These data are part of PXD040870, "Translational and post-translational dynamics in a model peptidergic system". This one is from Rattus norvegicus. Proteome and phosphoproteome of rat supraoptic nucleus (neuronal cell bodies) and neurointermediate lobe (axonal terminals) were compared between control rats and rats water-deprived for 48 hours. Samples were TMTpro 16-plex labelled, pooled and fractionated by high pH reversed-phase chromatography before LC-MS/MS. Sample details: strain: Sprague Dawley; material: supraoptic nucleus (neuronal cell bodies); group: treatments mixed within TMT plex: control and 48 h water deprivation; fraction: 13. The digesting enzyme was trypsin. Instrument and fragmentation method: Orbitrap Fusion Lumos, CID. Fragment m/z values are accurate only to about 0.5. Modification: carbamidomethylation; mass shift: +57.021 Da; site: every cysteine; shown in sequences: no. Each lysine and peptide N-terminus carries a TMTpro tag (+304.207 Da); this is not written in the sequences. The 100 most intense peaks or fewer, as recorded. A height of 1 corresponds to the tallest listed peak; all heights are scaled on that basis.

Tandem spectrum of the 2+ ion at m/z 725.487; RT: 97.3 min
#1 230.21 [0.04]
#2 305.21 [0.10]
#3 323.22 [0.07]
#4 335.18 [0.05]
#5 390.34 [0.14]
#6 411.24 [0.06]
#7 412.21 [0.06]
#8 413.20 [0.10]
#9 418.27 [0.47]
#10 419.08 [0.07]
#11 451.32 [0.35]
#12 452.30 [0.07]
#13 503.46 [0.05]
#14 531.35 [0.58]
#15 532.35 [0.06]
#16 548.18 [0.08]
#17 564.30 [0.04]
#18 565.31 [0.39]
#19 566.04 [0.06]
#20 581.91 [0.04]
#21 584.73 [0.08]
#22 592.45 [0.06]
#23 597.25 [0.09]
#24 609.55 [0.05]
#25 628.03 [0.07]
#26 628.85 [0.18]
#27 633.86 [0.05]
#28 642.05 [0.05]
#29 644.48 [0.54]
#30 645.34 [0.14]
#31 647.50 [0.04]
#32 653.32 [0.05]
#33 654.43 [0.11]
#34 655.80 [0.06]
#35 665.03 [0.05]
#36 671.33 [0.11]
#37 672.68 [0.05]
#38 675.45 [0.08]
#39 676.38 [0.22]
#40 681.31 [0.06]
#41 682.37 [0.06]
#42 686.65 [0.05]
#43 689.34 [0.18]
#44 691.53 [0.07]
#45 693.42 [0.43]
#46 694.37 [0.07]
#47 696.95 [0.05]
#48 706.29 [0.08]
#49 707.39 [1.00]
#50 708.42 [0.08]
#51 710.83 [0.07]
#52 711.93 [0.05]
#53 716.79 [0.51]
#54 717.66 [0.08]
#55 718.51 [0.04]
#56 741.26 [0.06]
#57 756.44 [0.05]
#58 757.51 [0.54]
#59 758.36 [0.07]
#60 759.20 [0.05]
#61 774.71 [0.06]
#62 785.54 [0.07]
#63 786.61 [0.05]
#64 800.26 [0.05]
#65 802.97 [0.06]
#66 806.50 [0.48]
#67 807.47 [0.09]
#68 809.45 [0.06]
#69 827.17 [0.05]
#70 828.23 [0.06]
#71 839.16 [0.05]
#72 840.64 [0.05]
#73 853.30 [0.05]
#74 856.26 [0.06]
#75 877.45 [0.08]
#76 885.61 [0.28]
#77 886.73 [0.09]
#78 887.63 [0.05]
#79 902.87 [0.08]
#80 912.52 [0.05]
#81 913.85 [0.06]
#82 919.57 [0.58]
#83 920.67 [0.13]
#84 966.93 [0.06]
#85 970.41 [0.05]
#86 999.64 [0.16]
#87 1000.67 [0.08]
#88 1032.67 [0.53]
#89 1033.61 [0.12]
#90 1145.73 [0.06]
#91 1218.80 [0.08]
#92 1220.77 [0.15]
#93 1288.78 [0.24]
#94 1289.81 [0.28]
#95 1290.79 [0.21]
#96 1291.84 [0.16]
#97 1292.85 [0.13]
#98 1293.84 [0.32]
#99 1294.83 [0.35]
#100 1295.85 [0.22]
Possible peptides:
1. LILLQNK	tentative, 45%
2. ILILQNK	tentative, 45%
3. LLLLQNK	speculative, 10%
Mass alone cannot separate the I and L versions.
Measured neutral mass: 1448.959 Da
Annotation (first sequence): y1 +K 451.32, y2 +N 565.31, y3 +Q 693.42, y4 +L 806.50, y5 +L 919.57, y6 +I 1032.67, b1 +L 418.27, b2 +I 531.35, b3 +L 644.48, b4 +L 757.51, b5 +Q 885.61, b6 +N 999.64, y3-18 675.45, y3-17 676.38, a1 390.34, a2 503.46, p-18^2+ 716.79, b1 M+1 419.08, y1 M+1 452.30, b2 M+1 532.35, b3 M+1 645.34, y3 M+1 694.37, b4 M+1 758.36, y4 M+1 807.47, b5 M+1 886.73, y5 M+1 920.67, b6 M+1 1000.67, y6 M+1 1033.61